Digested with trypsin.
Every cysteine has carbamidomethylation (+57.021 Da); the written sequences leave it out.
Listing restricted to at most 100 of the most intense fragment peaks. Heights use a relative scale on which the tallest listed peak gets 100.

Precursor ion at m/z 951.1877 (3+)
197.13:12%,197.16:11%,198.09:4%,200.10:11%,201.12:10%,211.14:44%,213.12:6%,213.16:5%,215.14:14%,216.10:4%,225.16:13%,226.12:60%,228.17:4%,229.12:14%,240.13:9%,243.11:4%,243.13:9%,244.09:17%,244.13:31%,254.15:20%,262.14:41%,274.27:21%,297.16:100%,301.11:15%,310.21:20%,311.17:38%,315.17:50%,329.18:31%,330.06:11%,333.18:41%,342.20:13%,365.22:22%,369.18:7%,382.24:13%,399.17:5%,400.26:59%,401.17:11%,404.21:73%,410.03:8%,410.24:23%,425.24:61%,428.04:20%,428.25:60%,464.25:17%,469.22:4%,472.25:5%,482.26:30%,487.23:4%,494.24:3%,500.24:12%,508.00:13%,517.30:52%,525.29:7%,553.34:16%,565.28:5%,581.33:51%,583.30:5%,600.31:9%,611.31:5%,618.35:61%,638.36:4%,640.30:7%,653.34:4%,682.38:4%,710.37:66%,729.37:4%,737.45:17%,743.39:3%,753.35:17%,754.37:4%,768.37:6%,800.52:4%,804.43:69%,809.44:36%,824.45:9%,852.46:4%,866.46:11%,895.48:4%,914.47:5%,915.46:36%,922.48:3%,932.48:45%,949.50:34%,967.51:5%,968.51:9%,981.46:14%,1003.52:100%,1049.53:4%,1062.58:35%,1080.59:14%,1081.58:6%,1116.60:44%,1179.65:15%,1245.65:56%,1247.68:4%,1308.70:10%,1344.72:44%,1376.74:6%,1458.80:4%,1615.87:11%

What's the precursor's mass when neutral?
From (m/z − 1.00728) × 3 we get 2850.541 Da.

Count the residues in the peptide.
28 amino acid residues.

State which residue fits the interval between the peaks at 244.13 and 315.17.
Delta = 71.04; match: alanine (A) (residue mass 71.04).

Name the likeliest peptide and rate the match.
  GVSALPLVDGVEVGTLVELAQWTLAADK | 99%

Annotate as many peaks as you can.
197.13 internal TL-H2O | 200.10 internal AQ | 201.12 internal VE-CO | 211.14 internal LP | 213.16 internal LV | 215.14 internal TL | 226.12 b3-H2O | 229.12 internal VE | 243.13 internal EL | 244.13 b3 | 262.14 y2 | 297.16 b4-H2O | 310.21 internal PLV | 315.17 b4 | 333.18 y3 | 342.20 internal LVE | 400.26 a5 | 401.17 internal DGVE | 404.21 y4 | 410.24 b5-H2O | 425.24 internal PLVD | 428.25 b5 | 482.26 internal PLVDG | 487.23 internal AQWT | 517.30 y5 | 618.35 y6 | 804.43 y7 | 914.47 y8-H2O | 915.46 y8-NH3 | 932.48 y8 | 1003.52 y9 | 1116.60 y10 | 1245.65 y11 | 1344.72 y12 | 1376.74 b15-H2O | 1615.87 y15

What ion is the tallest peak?
m/z 297.16 corresponds to b4-H2O, i.e. the first 4 residues (GVSA), charge 1+ after loss of water.

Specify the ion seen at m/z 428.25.
The peak at m/z 428.25 is b5: the first 5 residues (GVSAL), charge 1+.

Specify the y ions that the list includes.
y2, y3, y4, y5, y6, y7, y8, y9, y10, y11, y12 and y15.

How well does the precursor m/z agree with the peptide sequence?
theoretical_mz=951.1866; error=+1.2 ppm.